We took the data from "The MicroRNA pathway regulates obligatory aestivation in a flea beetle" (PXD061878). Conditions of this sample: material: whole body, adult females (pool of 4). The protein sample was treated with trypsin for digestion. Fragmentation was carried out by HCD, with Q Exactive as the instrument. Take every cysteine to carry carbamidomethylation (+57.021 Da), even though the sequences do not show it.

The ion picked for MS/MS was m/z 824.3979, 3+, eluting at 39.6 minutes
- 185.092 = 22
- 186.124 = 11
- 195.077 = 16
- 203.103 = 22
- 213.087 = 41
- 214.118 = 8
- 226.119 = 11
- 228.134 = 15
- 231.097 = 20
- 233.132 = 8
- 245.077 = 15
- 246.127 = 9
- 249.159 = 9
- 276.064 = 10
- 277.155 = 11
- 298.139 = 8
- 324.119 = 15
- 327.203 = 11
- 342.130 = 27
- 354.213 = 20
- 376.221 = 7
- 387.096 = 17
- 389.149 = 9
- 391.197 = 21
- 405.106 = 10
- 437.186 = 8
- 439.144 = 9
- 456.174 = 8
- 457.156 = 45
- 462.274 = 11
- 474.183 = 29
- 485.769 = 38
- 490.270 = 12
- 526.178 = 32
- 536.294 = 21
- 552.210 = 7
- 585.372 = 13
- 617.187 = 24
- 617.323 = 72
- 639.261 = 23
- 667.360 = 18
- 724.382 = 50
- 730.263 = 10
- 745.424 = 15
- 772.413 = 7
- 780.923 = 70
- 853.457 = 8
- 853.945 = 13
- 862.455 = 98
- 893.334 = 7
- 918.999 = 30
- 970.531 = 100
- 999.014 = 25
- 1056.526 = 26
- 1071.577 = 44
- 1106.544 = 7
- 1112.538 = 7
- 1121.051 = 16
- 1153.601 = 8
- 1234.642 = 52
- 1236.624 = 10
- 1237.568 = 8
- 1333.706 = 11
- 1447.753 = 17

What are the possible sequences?
ETEDCLYLNVYTPQKPGSTQK 0.99

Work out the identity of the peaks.
186.124	internal NV-28
203.103	a2
213.087	b2-18
214.118	internal NV
226.119	internal PQ
228.134	internal LN
231.097	b2
245.077	internal ED
249.159	internal LY-28
276.064	internal DC
277.155	internal LY
327.203	internal LNV
342.130	b3-18
354.213	internal PQK
376.221	y3
387.096	internal EDC-18
389.149	internal DCL
391.197	internal YLN
405.106	internal EDC
437.186	internal CLY
457.156	b4-18
485.769	y9(2+)
490.270	internal YLNV
536.294	y10(2+)
552.210	internal DCLY
617.187	b5-18
617.323	y6
667.360	y12(2+)
724.382	y13(2+)
745.424	y7
772.413	y14-17(2+)
780.923	y14(2+)
853.457	y15-18(2+)
853.945	y15-17(2+)
862.455	y15(2+)
893.334	b7-18
918.999	y16(2+)
970.531	y9
999.014	y17(2+)
1056.526	y18(2+)
1071.577	y10
1112.538	y19-17(2+)
1121.051	y19(2+)
1234.642	y11
1333.706	y12
1447.753	y13

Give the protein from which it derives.
Carboxylic ester hydrolase (PSYICH_LOCUS5101, A0A9P0GAY5), residues 101 to 121.

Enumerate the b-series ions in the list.
b2.

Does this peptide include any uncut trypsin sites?
Count: 0.

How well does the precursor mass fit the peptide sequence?
Error in ppm: +1.3 (calculated m/z 824.3968).